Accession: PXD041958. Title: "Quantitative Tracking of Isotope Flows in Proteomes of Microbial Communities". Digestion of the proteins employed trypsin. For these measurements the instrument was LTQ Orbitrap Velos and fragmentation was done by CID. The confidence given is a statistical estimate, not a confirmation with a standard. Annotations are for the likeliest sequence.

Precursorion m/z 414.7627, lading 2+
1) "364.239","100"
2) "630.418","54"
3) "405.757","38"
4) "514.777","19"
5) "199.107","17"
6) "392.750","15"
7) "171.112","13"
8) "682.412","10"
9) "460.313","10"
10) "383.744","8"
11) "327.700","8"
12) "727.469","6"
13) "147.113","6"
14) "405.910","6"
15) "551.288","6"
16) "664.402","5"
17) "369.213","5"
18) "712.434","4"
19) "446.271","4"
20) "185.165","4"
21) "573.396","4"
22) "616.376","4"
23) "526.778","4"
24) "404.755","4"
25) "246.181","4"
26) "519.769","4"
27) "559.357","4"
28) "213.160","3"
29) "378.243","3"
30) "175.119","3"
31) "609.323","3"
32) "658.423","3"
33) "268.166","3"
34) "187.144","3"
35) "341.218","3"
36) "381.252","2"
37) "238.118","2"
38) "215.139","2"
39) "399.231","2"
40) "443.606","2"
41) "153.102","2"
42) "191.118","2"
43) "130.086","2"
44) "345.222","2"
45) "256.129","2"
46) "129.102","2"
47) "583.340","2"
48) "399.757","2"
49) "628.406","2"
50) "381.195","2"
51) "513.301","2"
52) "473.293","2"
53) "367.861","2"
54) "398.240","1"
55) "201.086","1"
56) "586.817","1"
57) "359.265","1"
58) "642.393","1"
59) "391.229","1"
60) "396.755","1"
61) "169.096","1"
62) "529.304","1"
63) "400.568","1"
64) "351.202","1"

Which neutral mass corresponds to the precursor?
Taking the proton mass 1.00728 off the m/z and then multiplying by 2 gives 827.511 Da.

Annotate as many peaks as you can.
147.113 = y1, 246.181 = y2, 359.265 = y3, 460.313 = y4, 573.396 = y5, 630.418 = y6, 727.469 = y7, 364.239 = y7++, 199.107 = b2, 256.129 = b3, 369.213 = b4, 583.340 = b6, 682.412 = b7, 129.102 = y1-H2O, 130.086 = y1-NH3, 238.118 = b3-H2O, 351.202 = b4-H2O, 664.402 = b7-H2O, 171.112 = a2, 341.218 = a4, 405.757 = precursor-H2O++, 185.165 = int. LV-CO, 187.144 = int. LT-CO, 213.160 = int. LV, 215.139 = int. LT, 268.166 = int. PGL

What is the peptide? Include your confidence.
TPGLTLVK (confident)

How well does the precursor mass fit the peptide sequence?
-1.0 ppm, based on a calculated m/z of 414.7631.

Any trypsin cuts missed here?
No missed sites.